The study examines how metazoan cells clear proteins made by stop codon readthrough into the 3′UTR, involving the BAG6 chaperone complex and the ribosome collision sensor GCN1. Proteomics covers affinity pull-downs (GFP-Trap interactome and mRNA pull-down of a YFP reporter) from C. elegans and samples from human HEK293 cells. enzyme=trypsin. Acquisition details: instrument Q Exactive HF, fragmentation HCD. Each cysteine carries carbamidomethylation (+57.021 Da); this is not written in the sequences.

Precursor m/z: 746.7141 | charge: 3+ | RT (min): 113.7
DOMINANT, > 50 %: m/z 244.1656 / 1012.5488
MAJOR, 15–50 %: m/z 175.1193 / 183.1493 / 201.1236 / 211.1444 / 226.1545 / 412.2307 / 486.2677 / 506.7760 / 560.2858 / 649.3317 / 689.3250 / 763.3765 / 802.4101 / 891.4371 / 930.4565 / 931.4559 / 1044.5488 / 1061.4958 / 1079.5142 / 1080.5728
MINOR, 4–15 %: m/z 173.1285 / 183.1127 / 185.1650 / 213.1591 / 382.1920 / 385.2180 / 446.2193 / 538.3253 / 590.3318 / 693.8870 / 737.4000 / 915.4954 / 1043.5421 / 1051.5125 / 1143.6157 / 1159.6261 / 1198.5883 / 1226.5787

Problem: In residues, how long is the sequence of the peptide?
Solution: It contains 18 residues.

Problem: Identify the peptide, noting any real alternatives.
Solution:
1) RVETYNQSTFPIIEHFEK (prob. 0.99)

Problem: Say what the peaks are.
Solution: 560.2858 y4; 689.3250 y5; 802.4101 y6; 915.4954 y7; 1012.5488 y8; 506.7760 y8^2; 1159.6261 y9; 385.2180 b3; 486.2677 b4; 649.3317 b5; 763.3765 b6; 382.1920 b6^2; 891.4371 b7; 446.2193 b7^2; 1079.5142 b9; 1226.5787 b10; 1061.4958 b9-H2O; 1051.5125 a9; 1198.5883 a10; 183.1493 int PI-CO; 211.1444 int PI; 590.3318 int PIIEH; 737.4000 int PIIEHF

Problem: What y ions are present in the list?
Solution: y4, y5, y6, y7, y8 and y9.